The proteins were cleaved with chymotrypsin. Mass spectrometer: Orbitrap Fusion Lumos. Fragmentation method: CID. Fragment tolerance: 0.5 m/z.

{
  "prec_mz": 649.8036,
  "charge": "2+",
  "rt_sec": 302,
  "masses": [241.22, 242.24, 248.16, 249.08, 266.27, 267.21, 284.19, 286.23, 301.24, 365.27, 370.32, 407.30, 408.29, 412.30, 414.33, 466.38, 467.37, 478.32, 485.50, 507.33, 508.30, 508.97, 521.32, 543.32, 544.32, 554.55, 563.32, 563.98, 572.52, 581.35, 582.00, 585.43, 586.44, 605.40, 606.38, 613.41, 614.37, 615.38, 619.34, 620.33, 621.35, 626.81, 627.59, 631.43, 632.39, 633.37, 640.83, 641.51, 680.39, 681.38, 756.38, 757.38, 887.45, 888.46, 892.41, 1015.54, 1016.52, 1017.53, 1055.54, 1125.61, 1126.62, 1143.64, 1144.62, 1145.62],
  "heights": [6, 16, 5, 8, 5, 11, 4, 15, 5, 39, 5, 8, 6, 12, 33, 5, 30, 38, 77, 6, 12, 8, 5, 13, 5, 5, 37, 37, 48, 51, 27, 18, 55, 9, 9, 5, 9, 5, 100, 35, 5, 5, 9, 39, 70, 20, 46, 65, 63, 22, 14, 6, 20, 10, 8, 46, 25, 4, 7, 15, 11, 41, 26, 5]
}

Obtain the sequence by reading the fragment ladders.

Converting the precursor at m/z 649.8036 (2+) to neutral mass gives 1297.593 Da.

Starting from water plus a proton (19.018), the y series reads from the C-terminus:
y2 284.19: +265.17 = a gap that could be H + K/Q
y3 412.30: +128.11 = K/Q
y4 543.32: +131.02 = M
y5 680.39: +137.07 = H
y7 892.41: +212.02 = a gap that could be D + P, or L/I + V
y8 1055.54: +163.13 = Y
Gap from the last y ion to MH+: 243.06 = a gap that could be D + K/Q, or E + N, or G + W, or R + S

b ions in order from the N-terminus, measured from a proton (1.007):
b 407.30: +406.29 = an open gap
b 619.34: +212.04 = a gap that could be D + P, or L/I + V
b 756.38: +137.04 = H
b 887.45: +131.07 = M
b 1015.54: +128.09 = K/Q
b 1143.64: +128.10 = K/Q
Interval from the last b ion to the full peptide (MH+ less H2O): 136.95 = H

Combined: {243.06}Y{212.04}HM(K/Q)(K/Q)H. These steps give only the mass of each gap.

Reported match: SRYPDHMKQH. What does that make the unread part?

SR accounts for the 243.06 gap (calc. 243.133).
PD accounts for the 212.04 gap (calc. 212.080).
The whole peptide comes to 1297.599 Da, against 1297.593 measured.

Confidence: 0.99
Interpreted peaks: y2-H2O = 266.27, y2-NH3 = 267.21, y2 = 284.19, b3 = 407.30, y3 = 412.30, b8 2+ = 508.30, y4 = 543.32, y4 iso1 = 544.32, b9 2+ = 572.52, b5 = 619.34, b5 iso1 = 620.33, p-H2O 2+ = 640.83, y5 = 680.39, y5 iso1 = 681.38, b6 = 756.38, b6 iso1 = 757.38, b7 = 887.45, b7 iso1 = 888.46, y7 = 892.41, b8 = 1015.54, b8 iso1 = 1016.52, y8 = 1055.54, b9-H2O = 1125.61, b9-H2O iso1 = 1126.62, b9 = 1143.64, b9 iso1 = 1144.62